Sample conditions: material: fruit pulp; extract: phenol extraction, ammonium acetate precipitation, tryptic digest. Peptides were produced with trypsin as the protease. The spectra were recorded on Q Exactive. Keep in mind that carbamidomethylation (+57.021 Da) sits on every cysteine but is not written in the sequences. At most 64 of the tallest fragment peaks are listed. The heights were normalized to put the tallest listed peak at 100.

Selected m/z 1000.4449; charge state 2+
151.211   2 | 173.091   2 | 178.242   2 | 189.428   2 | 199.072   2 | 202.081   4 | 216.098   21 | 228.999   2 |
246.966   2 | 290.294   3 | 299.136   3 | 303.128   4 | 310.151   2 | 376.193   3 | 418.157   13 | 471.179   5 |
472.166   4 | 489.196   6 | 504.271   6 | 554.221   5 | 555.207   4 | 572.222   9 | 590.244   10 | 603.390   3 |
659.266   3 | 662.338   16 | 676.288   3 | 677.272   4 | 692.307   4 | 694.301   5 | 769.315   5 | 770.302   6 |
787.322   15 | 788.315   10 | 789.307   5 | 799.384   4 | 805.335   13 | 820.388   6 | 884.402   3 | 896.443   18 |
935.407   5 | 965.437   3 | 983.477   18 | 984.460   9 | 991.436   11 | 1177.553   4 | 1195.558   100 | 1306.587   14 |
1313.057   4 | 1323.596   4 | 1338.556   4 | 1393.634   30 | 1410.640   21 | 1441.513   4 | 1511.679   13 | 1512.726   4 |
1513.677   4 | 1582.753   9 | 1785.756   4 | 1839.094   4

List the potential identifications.
TNSDATSQPDSPHSAKDEL
Estimated probability: 0.99

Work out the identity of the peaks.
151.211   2 ? | 173.091   2 int(AT) | 178.242   2 ? | 189.428   2 ? | 199.072   2 b2-NH3 | 202.081   4 int(NS) | 216.098   21 b2 | 228.999   2 ? |
246.966   2 ? | 290.294   3 ? | 299.136   3 ? | 303.128   4 b3 | 310.151   2 ? | 376.193   3 ? | 418.157   13 b4 | 471.179   5 b5-H2O |
472.166   4 b5-NH3 | 489.196   6 b5 | 504.271   6 y4 | 554.221   5 ? | 555.207   4 ? | 572.222   9 b6-H2O | 590.244   10 b6 | 603.390   3 ? |
659.266   3 b7-H2O | 662.338   16 y6 | 676.288   3 ? | 677.272   4 b7 | 692.307   4 ? | 694.301   5 ? | 769.315   5 ? | 770.302   6 ? |
787.322   15 b8-H2O | 788.315   10 b8-NH3 | 789.307   5 ? | 799.384   4 y7 | 805.335   13 b8 | 820.388   6 ? | 884.402   3 y17-NH3 2+ | 896.443   18 y8 |
935.407   5 ? | 965.437   3 ? | 983.477   18 y9 | 984.460   9 ? | 991.436   11 prec-H2O 2+ | 1177.553   4 y11-H2O | 1195.558   100 y11 | 1306.587   14 y12-NH3 |
1313.057   4 ? | 1323.596   4 y12 | 1338.556   4 b13 | 1393.634   30 y13-NH3 | 1410.640   21 y13 | 1441.513   4 ? | 1511.679   13 y14 | 1512.726   4 ? |
1513.677   4 ? | 1582.753   9 y15 | 1785.756   4 ? | 1839.094   4 ?

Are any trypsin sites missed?
Yes; the enzyme missed 1, after K16.

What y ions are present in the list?
y4, y6, y7, y8, y9, y11, y12, y13, y14 and y15.